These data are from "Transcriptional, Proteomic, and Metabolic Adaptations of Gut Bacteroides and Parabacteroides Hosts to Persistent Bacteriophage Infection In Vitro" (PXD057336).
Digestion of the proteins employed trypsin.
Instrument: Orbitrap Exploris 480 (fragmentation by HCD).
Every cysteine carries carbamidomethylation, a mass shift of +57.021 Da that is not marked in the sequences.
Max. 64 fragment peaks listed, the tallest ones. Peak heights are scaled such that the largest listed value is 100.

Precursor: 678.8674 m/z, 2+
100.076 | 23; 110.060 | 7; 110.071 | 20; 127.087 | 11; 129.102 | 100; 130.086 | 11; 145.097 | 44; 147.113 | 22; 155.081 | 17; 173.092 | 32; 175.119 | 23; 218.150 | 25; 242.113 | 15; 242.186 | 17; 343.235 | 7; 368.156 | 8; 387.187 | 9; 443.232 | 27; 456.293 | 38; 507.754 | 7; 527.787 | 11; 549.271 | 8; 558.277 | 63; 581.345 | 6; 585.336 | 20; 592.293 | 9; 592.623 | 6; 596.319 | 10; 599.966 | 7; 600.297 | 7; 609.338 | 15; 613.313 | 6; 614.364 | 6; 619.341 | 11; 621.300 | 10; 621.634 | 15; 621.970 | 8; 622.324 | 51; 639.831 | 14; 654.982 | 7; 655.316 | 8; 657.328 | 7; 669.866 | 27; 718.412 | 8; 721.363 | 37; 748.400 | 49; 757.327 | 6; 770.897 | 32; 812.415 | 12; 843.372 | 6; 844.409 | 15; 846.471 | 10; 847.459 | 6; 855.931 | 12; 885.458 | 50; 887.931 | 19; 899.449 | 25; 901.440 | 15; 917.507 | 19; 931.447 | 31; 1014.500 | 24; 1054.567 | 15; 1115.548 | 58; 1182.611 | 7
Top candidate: IKTEHYEPAIR
Est. probability: 99%
Modified residues: none | Monoisotopic mass: 1355.7197 Da | Intensity explained: 43% | Backbone bonds with an ion: 8 of 10 | Measured neutral mass: 1355.720 Da | Order not fixed by the main ion series: P8-I10
Annotated peaks: Imm-H (110.071), y1 (175.119), b2 (242.186), b3 (343.235), int TEH (368.156), y7^2 (443.232), y4 (456.293), y8^2 (507.754), y9-18^2 (549.271), y9^2 (558.277), y5 (585.336), b5 (609.338), y10^2 (622.324), precursor-18^2 (669.866), y6 (748.400), y7 (885.458), b7 (901.440), y8 (1014.500), y9 (1115.548), b10 (1182.611)
Looks chimeric with: ATSSM[+15.9949]VYSHHAQVSNSIAK, 3+, precursor 678.66. Ions: y1 (147.113), b2 (173.092), y2 (218.150), y6 (619.341), y7 (718.412), y8 (846.471), y9 (917.507), y10 (1054.567)